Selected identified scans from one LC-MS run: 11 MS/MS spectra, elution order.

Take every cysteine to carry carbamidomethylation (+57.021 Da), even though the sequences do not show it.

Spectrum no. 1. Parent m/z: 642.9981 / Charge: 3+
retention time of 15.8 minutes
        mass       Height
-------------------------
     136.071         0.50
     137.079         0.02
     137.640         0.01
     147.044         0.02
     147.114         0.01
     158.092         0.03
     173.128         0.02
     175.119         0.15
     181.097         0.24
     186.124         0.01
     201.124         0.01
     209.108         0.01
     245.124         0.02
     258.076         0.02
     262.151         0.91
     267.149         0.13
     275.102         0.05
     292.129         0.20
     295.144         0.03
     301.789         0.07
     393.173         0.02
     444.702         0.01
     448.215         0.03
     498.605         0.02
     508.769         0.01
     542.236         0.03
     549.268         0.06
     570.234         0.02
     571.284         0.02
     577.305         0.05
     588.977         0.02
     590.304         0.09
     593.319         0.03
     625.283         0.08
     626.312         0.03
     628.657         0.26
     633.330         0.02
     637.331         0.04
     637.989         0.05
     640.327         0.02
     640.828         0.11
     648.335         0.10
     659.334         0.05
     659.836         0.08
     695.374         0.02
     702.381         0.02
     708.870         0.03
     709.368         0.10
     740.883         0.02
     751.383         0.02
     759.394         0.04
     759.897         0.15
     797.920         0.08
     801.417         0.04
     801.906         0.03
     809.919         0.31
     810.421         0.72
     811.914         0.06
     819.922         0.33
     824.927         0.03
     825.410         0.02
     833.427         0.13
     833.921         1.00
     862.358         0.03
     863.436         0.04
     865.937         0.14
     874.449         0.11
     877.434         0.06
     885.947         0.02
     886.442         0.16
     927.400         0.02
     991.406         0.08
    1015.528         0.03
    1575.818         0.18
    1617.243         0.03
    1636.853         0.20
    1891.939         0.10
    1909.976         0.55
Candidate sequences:
- YQTTVRYPNRVTGESR (confident)
Share of listed intensity explained: 28%
Bonds covered: 8 of 15
Source protein: tyrosinase (SMACR_01459, A0A8S8ZTB1)
Precursor neutral mass: 1925.972 Da
Fragment matches: 158.09 y(1)-NH3 | 175.12 y(1) | 245.12 y(2)-NH3 | 262.15 y(2) | 275.10 b(2)-NH3 | 292.13 b(2) | 393.17 b(3) | 448.22 y(4) | 549.27 y(5) | 637.33 precursor-NH3(3+) | 640.33 b(10)(2+) | 648.34 y(6) | 659.33 y(11)-NH3(2+) | 708.87 y(12)-NH3(2+) | 759.39 y(13)-NH3(2+) | 759.90 b(13)-H2O(2+) | 809.92 y(14)-NH3(2+) | 833.43 b(14)(2+) | 1015.53 y(9)

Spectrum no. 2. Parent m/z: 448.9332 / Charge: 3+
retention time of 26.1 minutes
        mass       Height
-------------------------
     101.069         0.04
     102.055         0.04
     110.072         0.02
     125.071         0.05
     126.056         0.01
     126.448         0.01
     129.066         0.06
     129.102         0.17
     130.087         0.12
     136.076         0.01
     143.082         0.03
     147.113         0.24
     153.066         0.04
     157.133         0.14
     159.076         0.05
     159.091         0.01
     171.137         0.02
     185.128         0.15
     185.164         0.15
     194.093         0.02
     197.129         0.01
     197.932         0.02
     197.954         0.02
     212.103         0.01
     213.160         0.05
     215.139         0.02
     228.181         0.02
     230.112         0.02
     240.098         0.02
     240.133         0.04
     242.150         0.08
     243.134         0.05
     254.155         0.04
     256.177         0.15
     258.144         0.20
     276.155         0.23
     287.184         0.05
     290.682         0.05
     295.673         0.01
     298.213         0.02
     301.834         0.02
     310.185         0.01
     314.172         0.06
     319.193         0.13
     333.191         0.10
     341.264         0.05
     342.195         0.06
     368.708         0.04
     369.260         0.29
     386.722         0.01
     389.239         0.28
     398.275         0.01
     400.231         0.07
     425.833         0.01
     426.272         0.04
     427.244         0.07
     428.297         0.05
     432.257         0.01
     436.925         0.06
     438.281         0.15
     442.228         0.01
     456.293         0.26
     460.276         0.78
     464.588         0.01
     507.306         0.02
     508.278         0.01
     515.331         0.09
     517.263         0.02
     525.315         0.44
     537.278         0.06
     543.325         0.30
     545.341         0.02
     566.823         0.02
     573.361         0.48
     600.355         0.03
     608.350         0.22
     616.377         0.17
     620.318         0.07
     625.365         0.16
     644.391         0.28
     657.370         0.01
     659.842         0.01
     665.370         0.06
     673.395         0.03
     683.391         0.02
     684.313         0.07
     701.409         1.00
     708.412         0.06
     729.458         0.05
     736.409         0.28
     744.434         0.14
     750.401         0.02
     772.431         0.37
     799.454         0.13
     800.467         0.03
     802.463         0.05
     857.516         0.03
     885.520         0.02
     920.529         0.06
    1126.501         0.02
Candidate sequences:
- RVISSTGAIALEK (confident)
Share of listed intensity explained: 62%
Bonds covered: 10 of 12
Source protein: Dihydrolipoyl dehydrogenase (SMACR_08297, A0A8S8ZJB7)
Precursor neutral mass: 1343.778 Da
Fragment matches: 102.06 immonium E | 129.07 GA internal | 129.10 y(1)-H2O | 130.09 y(1)-NH3 | 147.11 y(1) | 157.13 AI-CO internal | 159.08 TG internal | 185.13 AI internal | 185.16 VI-CO internal | 212.10 TGA-H2O internal | 213.16 VI internal | 215.14 LE-CO internal | 228.18 a(2) | 230.11 TGA internal | 242.15 GAI internal | 243.13 LE internal | 256.18 b(2) | 258.14 y(2)-H2O | 276.16 y(2) | 287.18 y(5)(2+) | 298.21 IAL internal | 314.17 ALE internal | 341.26 a(3) | 342.20 b(7)-H2O(2+) | 369.26 b(3) | 386.72 b(8)(2+) | 389.24 y(3) | 428.30 a(4) | 438.28 b(4)-H2O | 456.29 b(4) | 460.28 y(4) | 515.33 a(5) | 525.32 b(5)-H2O | 543.33 b(5) | 573.36 y(5) | 644.39 y(6) | 744.43 a(8) | 772.43 b(8) | 802.46 y(8) | 857.52 a(9) | 885.52 b(9)

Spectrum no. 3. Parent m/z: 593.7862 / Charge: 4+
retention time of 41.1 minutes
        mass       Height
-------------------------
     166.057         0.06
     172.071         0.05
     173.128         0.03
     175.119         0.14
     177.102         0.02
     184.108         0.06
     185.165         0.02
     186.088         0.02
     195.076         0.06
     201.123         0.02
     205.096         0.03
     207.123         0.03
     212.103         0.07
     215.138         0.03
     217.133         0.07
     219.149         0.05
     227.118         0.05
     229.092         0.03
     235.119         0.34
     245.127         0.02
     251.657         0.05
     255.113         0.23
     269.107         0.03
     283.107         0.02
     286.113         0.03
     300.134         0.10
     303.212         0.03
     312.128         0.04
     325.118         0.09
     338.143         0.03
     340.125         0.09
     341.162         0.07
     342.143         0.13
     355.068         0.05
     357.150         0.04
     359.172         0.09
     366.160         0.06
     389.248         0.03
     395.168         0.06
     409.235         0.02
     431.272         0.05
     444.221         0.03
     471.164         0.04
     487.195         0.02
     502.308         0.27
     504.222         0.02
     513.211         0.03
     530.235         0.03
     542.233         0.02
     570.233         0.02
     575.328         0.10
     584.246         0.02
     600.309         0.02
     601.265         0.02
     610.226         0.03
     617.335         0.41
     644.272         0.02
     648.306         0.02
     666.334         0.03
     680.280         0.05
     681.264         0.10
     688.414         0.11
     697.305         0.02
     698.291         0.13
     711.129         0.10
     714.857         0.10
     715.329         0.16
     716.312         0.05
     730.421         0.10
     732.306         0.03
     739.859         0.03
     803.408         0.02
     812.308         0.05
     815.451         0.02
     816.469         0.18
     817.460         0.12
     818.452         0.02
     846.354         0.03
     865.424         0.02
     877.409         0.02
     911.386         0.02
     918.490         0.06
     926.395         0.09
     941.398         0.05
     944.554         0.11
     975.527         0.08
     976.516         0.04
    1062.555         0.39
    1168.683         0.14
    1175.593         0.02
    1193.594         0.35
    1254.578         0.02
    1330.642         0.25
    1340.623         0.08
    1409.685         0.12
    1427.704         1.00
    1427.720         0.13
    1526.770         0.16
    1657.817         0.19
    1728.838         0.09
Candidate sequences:
- NPFGGGNAMVPHMSGTSLDAQKR (confident)
Share of listed intensity explained: 64%
Bonds covered: 19 of 22
Source protein: Formate dehydrogenase (SMACR_02657, A0A8S9A2M9)
Precursor neutral mass: 2371.116 Da
Fragment matches: 172.07 GN internal | 173.13 SL-CO internal | 175.12 y(1) | 177.10 FG-CO internal | 184.11 a(2) | 186.09 NA internal | 195.08 b(2)-NH3 | 201.12 SL internal | 205.10 FG internal | 207.12 PH-CO internal | 212.10 b(2) | 217.13 PF-CO internal | 229.09 GGN internal | 235.12 PH internal | 245.13 PF internal | 251.66 y(4)(2+) | 269.11 HM internal | 286.11 GGGN internal | 303.21 y(2) | 341.16 b(3)-H2O | 342.14 b(3)-NH3 | 359.17 b(3) | 366.16 PHM internal | 409.24 y(7)(2+) | 431.27 y(3) | 444.22 y(12)(3+) | 502.31 y(4) | 513.21 b(6)-NH3 | 530.24 b(6) | 600.31 y(5)-NH3 | 617.34 y(5) | 644.27 b(7) | 697.31 b(8)-H2O | 698.29 b(8)-NH3 | 730.42 y(6) | 817.46 y(7) | 846.35 b(9) | 918.49 y(8) | 975.53 y(9) | 1062.56 y(10) | 1175.59 y(11)-H2O | 1193.59 y(11) | 1330.64 y(12) | 1409.69 y(13)-H2O | 1427.70 y(13) | 1526.77 y(14) | 1657.82 y(15) | 1728.84 y(16)

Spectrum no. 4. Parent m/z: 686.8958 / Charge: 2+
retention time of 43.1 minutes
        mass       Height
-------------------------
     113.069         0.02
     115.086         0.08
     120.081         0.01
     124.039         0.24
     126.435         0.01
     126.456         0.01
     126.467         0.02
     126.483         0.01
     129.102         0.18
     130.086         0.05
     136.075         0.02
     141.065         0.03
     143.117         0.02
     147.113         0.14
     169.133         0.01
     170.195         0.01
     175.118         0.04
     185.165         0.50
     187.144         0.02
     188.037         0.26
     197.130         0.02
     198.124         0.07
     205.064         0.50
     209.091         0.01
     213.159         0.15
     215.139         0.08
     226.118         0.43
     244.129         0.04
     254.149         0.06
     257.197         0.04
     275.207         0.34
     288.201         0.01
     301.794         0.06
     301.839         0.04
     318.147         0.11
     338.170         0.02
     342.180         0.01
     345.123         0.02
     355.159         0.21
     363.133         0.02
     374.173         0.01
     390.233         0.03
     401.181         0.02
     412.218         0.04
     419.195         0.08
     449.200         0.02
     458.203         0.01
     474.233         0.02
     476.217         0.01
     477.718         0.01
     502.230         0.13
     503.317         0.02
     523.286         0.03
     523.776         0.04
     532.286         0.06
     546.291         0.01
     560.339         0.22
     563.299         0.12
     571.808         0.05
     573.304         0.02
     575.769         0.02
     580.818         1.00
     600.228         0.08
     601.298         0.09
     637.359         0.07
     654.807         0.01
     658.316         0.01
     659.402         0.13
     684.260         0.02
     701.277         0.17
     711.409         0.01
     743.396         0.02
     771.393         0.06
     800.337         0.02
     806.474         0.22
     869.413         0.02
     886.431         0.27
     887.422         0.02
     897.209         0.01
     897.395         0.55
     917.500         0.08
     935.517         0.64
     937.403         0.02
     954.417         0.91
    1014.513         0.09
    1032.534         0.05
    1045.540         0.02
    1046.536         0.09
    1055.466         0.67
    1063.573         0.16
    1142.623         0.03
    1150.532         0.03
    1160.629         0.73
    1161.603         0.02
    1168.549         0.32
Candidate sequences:
- VLPQEFVGLDKK (confident)
Share of listed intensity explained: 51%
Bonds covered: 11 of 11
Source protein: Threonine synthase (SMACR_08873, A0A8S8ZFR0)
Precursor neutral mass: 1371.777 Da
Fragment matches: 120.08 immonium F | 129.10 y(1)-H2O | 130.09 y(1)-NH3 | 147.11 y(1) | 185.17 a(2) | 198.12 PQ-CO internal | 213.16 b(2) | 226.12 PQ internal | 244.13 DK internal | 257.20 y(2)-H2O | 275.21 y(2) | 355.16 PQE internal | 390.23 y(3) | 502.23 PQEF internal | 503.32 y(4) | 523.29 y(9)-H2O(2+) | 523.78 y(9)-NH3(2+) | 532.29 y(9)(2+) | 560.34 y(5) | 571.81 y(10)-H2O(2+) | 580.82 y(10)(2+) | 601.30 PQEFV internal | 637.36 y(11)(2+) | 658.32 PQEFVG internal | 659.40 y(6) | 806.47 y(7) | 917.50 y(8)-H2O | 935.52 y(8) | 1063.57 y(9) | 1142.62 y(10)-H2O | 1160.63 y(10)

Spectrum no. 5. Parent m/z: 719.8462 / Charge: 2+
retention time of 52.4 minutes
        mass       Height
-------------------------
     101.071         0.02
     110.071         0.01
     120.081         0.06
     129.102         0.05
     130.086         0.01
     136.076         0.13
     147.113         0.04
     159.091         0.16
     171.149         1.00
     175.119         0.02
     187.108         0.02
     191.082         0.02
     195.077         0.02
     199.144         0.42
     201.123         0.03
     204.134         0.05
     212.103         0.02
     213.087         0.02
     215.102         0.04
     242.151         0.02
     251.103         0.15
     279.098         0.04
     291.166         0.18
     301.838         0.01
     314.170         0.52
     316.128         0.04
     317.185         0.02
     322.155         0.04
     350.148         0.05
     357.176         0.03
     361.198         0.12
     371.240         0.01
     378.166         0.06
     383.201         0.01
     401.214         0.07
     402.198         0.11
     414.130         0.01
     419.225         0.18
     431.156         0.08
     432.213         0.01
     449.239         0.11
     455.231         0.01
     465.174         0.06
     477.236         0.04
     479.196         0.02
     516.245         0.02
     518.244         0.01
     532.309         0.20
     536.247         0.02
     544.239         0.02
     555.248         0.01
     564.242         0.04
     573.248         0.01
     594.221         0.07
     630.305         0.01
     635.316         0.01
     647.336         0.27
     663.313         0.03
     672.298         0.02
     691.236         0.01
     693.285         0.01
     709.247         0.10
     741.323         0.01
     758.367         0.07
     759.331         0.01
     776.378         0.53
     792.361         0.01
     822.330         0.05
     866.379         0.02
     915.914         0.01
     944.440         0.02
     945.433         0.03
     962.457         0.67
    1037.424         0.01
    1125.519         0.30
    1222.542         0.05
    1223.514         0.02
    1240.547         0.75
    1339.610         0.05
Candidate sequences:
- VVDYWEDIQSGK (confident)
Share of listed intensity explained: 90%
Bonds covered: 11 of 11
Source protein: Uncharacterized protein (SMACR_07760, A0A8S8ZPT6)
Precursor neutral mass: 1437.678 Da
Fragment matches: 101.07 immonium Q | 129.10 y(1)-H2O | 130.09 y(1)-NH3 | 136.08 immonium Y | 147.11 y(1) | 159.09 immonium W | 171.15 a(2) | 187.11 y(2)-NH3 | 199.14 b(2) | 204.13 y(2) | 215.10 VD internal | 242.15 IQ internal | 251.10 DY-CO internal | 279.10 DY internal | 291.17 y(3) | 314.17 b(3) | 316.13 WE internal | 322.16 YW-CO internal | 350.15 YW internal | 357.18 DIQ internal | 378.17 VDY internal | 401.21 y(4)-H2O | 402.20 y(4)-NH3 | 419.23 y(4) | 431.16 WED internal | 449.24 a(4) | 465.17 DYW internal | 477.24 b(4) | 479.20 YWE internal | 532.31 y(5) | 544.24 WEDI internal | 564.24 VDYW internal | 594.22 DYWE internal | 630.31 y(6)-NH3 | 635.32 a(5) | 647.34 y(6) | 663.31 b(5) | 758.37 y(7)-H2O | 776.38 y(7) | 792.36 b(6) | 944.44 y(8)-H2O | 945.43 y(8)-NH3 | 962.46 y(8) | 1125.52 y(9) | 1222.54 y(10)-H2O | 1223.51 y(10)-NH3 | 1240.55 y(10) | 1339.61 y(11)

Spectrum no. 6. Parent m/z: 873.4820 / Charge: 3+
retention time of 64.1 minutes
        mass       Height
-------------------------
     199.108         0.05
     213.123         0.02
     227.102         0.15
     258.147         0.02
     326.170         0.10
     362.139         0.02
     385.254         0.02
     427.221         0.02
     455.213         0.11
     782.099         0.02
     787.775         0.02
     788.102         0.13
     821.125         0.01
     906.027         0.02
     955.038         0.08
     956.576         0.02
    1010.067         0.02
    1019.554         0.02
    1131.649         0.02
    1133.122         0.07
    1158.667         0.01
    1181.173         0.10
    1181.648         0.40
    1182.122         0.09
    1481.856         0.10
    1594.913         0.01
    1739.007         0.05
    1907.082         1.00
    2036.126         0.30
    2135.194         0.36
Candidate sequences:
- SAVPEVEPAGSLPPRPVPVPQELPR (probable)
Share of listed intensity explained: 68%
Bonds covered: 8 of 24
Source protein: Uncharacterized protein (SMACR_08461, A0A8S8ZEN4)
Precursor neutral mass: 2617.424 Da
Fragment matches: 199.11 PE-CO internal | 227.10 PE internal | 258.15 b(3) | 326.17 VPE internal | 385.25 y(3) | 455.21 PEVE internal | 1131.65 y(10) | 1481.86 y(13) | 1739.01 y(16) | 1907.08 y(18) | 2036.13 y(19) | 2135.19 y(20)

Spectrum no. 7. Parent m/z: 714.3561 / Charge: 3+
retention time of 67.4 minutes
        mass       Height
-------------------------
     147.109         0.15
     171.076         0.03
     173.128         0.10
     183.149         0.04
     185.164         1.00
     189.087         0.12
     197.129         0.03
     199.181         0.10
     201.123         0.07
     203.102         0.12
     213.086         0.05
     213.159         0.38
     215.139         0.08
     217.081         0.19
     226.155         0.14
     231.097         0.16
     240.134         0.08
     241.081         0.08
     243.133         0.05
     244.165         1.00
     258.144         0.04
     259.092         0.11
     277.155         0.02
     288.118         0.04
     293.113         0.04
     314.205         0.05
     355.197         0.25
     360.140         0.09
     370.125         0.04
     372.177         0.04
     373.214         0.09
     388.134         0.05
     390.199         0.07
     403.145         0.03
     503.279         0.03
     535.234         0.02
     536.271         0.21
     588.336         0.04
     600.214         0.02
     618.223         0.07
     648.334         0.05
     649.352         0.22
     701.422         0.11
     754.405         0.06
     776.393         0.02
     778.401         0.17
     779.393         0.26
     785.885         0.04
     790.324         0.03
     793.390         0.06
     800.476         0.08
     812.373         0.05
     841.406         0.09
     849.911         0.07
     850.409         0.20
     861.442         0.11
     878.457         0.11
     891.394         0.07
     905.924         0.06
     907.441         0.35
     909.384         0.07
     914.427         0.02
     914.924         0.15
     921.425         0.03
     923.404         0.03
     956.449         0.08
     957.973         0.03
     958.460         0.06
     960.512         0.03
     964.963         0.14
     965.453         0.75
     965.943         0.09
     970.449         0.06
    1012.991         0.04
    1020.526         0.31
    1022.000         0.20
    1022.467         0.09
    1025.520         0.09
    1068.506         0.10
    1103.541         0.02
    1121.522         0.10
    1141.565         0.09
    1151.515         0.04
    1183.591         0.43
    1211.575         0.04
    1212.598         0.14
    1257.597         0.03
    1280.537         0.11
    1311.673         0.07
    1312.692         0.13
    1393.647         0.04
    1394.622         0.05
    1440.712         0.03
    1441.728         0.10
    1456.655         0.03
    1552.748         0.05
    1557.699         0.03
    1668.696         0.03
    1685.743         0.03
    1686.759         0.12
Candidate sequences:
- VLTEEEEKYLEELYEPK (confident)
Share of listed intensity explained: 57%
Bonds covered: 13 of 16
Source protein: NADP-dependent oxidoreductase domain-containing protein (SMACR_07934, A0A8S8ZDH5)
Precursor neutral mass: 2140.046 Da
Fragment matches: 185.16 a(2) | 197.13 LT-H2O internal | 203.10 TE-CO internal | 213.09 TE-H2O internal | 213.16 b(2) | 215.14 LT internal | 226.16 y(2)-H2O | 231.10 TE internal | 240.13 EK-H2O internal | 241.08 EE-H2O internal | 243.13 LE internal | 244.17 y(2) | 258.14 EK internal | 259.09 EE internal | 277.16 YL internal | 293.11 YE internal | 314.21 b(3) | 355.20 y(3)-H2O | 360.14 TEE internal | 370.13 EEE-H2O internal | 372.18 LEE internal | 373.21 y(3) | 388.13 EEE internal | 536.27 y(4) | 649.35 y(5) | 776.39 y(12)-H2O(2+) | 778.40 y(6) | 812.37 b(7)-H2O | 841.41 y(13)-NH3(2+) | 849.91 y(13)(2+) | 905.92 y(14)-NH3(2+) | 907.44 y(7) | 914.43 y(14)(2+) | 956.45 y(15)-NH3(2+) | 958.46 b(8) | 964.96 y(15)(2+) | 1012.99 y(16)-NH3(2+) | 1020.53 y(8) | 1103.54 b(9)-H2O | 1121.52 b(9) | 1183.59 y(9) | 1311.67 y(10) | 1440.71 y(11) | 1552.75 y(12)-NH3
Another precursor seems to contribute: SEADFVEFLNEK/2 at m/z 714.34, with 217.08 b(2) | 288.12 b(3) | 390.20 y(3) | 403.15 b(4) | 503.28 y(4) | 779.39 y(6) | 878.46 y(7)

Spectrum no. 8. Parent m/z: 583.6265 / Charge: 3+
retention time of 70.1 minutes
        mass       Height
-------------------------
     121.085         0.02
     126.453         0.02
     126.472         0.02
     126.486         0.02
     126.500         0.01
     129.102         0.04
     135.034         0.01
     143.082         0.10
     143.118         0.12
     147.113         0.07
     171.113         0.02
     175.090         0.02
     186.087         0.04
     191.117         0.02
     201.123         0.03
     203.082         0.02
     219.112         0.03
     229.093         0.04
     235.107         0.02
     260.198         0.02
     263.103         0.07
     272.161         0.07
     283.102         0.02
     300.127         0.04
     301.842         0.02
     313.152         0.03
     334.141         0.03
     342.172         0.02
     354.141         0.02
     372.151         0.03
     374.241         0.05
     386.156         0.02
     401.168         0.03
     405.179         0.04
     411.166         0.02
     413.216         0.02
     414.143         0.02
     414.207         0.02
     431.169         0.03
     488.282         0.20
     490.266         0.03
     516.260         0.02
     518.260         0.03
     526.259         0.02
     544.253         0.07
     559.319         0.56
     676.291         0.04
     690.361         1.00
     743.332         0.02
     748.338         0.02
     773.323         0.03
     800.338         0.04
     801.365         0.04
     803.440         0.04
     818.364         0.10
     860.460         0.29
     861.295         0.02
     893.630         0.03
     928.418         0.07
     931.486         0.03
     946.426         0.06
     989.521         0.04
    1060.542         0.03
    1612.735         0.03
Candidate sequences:
- AAFDLGDAGAGIMANNLK (confident)
Share of listed intensity explained: 78%
Bonds covered: 12 of 17
Source protein: Amine oxidase (SMACR_08598, A0A8S8ZVK4)
Precursor neutral mass: 1747.858 Da
Fragment matches: 129.10 y(1)-H2O | 143.08 b(2) | 143.12 LG-CO internal | 147.11 y(1) | 171.11 LG internal | 186.09 AN internal | 191.12 AF-CO internal | 219.11 AF internal | 229.09 NN internal | 235.11 FD-CO internal | 260.20 y(2) | 263.10 FD internal | 300.13 ANN internal | 334.14 AFD internal | 374.24 y(3) | 401.17 DLGD internal | 405.18 b(4) | 413.22 ANNL internal | 431.17 MANN internal | 488.28 y(4) | 490.27 a(5) | 518.26 b(5) | 559.32 y(5) | 690.36 y(6) | 743.33 b(8)-H2O | 803.44 y(7) | 818.36 b(9) | 860.46 y(8) | 928.42 b(11)-H2O | 946.43 b(11)

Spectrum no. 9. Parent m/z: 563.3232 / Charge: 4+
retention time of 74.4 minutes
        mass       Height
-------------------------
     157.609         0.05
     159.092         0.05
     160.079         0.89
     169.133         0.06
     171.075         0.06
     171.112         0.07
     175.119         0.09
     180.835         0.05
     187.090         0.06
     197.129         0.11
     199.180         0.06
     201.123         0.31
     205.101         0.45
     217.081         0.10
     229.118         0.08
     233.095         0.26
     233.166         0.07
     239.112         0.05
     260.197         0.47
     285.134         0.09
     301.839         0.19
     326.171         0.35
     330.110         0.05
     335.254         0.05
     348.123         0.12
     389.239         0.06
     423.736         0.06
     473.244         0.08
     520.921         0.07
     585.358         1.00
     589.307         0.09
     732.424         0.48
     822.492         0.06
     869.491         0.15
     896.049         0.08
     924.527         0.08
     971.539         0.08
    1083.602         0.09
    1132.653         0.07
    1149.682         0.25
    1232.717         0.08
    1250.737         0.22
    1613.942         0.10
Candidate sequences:
- MTDIINRPILLTHFPVEIK (probable)
Share of listed intensity explained: 59%
Bonds covered: 8 of 18
Source protein: asparagine--tRNA ligase (SMACR_02218, A0A8S8ZUV0)
Precursor neutral mass: 2249.264 Da
Fragment matches: 169.13 PV-CO internal | 197.13 PV internal | 201.12 DI-CO internal | 205.10 a(2) | 217.08 TD internal | 229.12 DI internal | 233.10 b(2) | 239.11 TH internal | 260.20 y(2) | 285.13 HF internal | 326.17 PVE internal | 330.11 b(3)-H2O | 348.12 b(3) | 389.24 y(3) | 585.36 y(5) | 732.42 y(6) | 869.49 y(7) | 1083.60 y(9)

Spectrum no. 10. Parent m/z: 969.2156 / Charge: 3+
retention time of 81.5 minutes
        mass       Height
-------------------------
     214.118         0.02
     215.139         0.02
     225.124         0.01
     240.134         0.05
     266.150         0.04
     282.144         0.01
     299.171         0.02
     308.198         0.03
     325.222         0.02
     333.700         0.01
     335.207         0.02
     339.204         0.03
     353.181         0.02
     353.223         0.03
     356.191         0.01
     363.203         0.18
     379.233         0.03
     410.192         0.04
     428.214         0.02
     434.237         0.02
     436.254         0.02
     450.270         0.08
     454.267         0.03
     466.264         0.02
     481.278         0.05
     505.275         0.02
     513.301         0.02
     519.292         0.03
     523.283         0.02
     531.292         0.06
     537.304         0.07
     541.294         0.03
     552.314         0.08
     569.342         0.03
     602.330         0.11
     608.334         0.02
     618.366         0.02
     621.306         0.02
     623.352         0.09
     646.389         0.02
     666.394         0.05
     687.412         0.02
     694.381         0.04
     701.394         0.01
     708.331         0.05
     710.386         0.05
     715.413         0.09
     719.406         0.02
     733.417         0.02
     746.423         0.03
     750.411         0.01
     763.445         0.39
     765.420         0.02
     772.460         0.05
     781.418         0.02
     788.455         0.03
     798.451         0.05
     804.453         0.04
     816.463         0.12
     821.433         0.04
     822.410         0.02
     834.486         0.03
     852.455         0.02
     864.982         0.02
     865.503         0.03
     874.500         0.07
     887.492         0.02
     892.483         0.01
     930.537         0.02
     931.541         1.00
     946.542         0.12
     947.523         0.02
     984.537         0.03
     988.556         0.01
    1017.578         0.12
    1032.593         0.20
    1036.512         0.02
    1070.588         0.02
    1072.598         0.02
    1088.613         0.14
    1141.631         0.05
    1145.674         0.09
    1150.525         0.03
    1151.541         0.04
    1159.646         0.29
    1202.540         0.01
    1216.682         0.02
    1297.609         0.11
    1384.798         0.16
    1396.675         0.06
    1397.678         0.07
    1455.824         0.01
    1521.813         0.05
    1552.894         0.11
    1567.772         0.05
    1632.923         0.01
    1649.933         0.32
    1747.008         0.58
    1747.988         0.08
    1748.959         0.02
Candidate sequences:
- SPPIAAPVAAAAAAPPPAPAALTPAPPPPVTR (confident)
Share of listed intensity explained: 75%
Bonds covered: 21 of 31
Source protein: GTPase-activating protein GYP5 (SMACR_06265, A0A8S8ZK03)
Precursor neutral mass: 2904.625 Da
Fragment matches: 214.12 AAA internal | 215.14 LT internal | 240.13 AAP internal | 266.15 APP internal | 282.14 b(3) | 308.20 PPI internal | 333.70 y(6)(2+) | 339.20 AAPV internal | 363.20 APPP internal | 379.23 PPIA internal | 434.24 PPAPA internal | 450.27 PPIAA internal | 454.27 PAALT internal | 466.26 b(5) | 481.28 PVAAAA internal | 505.28 PPAPAA internal | 519.29 b(6)-H2O | 531.29 PPPAPA internal | 537.30 b(6) | 552.31 y(5)-NH3 | 569.34 y(5) | 666.39 y(6) | 715.41 b(8)-H2O | 719.41 y(15)-H2O(2+) | 733.42 b(8) | 746.42 y(7)-NH3 | 763.45 y(7) | 804.45 b(9) | 816.46 y(8)-H2O | 834.49 y(8) | 864.98 y(18)-H2O(2+) | 865.50 y(18)-NH3(2+) | 931.54 y(9) | 946.54 b(11) | 1017.58 b(12) | 1032.59 y(10) | 1070.59 b(13)-H2O | 1088.61 b(13) | 1141.63 b(14)-H2O | 1145.67 y(11) | 1159.65 b(14) | 1216.68 y(12) | 1384.80 y(14) | 1455.82 y(15) | 1521.81 b(18) | 1552.89 y(16) | 1632.92 y(17)-NH3 | 1649.93 y(17) | 1747.01 y(18)

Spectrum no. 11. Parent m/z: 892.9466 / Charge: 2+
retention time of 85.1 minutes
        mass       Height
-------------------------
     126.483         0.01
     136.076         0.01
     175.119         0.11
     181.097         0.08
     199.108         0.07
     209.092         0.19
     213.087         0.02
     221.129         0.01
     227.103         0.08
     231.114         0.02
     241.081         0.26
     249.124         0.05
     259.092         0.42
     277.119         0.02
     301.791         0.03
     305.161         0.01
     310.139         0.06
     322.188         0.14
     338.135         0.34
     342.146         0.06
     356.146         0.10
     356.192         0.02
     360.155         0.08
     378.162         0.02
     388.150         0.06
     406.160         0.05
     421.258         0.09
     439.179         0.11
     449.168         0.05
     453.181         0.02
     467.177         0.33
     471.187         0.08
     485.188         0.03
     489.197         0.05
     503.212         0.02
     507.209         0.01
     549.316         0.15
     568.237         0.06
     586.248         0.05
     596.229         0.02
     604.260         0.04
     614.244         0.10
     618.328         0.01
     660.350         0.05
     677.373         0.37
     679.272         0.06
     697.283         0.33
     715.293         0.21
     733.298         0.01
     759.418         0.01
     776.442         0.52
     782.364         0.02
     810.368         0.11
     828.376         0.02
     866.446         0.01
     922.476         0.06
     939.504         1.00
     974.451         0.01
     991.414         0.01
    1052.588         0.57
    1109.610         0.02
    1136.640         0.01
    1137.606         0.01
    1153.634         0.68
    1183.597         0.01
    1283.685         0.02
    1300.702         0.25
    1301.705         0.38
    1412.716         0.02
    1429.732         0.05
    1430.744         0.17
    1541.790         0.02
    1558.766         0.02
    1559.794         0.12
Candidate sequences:
- EPEEFTLYVQQVFR (confident)
Share of listed intensity explained: 80%
Bonds covered: 12 of 13
Source protein: Uncharacterized protein (SMACR_02856, A0A8S8ZPR3)
Precursor neutral mass: 1783.879 Da
Fragment matches: 136.08 immonium Y | 175.12 y(1) | 199.11 a(2) | 209.09 b(2)-H2O | 221.13 FT-CO internal | 227.10 b(2) | 231.11 FT-H2O internal | 241.08 EE-H2O internal | 249.12 FT internal | 259.09 EE internal | 277.12 EF internal | 305.16 y(2)-NH3 | 322.19 y(2) | 338.14 b(3)-H2O | 356.15 b(3) | 356.19 VQQ internal | 388.15 EEF-H2O internal | 406.16 EEF internal | 421.26 y(3) | 467.18 b(4)-H2O | 485.19 b(4) | 503.21 PEEF internal | 507.21 EEFT internal | 549.32 y(4) | 604.26 PEEFT internal | 614.24 b(5)-H2O | 660.35 y(5)-NH3 | 677.37 y(5) | 715.29 b(6)-H2O | 733.30 b(6) | 759.42 y(6)-NH3 | 776.44 y(6) | 828.38 b(7)-H2O | 922.48 y(7)-NH3 | 939.50 y(7) | 1052.59 y(8) | 1153.63 y(9) | 1283.69 y(10)-NH3 | 1300.70 y(10) | 1301.71 y(10) M+1 | 1412.72 y(11)-NH3

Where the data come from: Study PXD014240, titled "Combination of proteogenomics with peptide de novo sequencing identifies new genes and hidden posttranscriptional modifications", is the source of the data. The sample was obtained from Sordaria macrospora. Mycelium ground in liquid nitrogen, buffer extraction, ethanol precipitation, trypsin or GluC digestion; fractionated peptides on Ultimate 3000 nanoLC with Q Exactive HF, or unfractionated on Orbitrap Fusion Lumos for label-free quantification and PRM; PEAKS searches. Experimental condition: strain: R19027 (wild type); genotype: wild type; genome: PRJNA391581; material: mycelium; time: 7 days; medium: BMM liquid medium; method: trypsin digestion, pH 8. Enzyme: trypsin.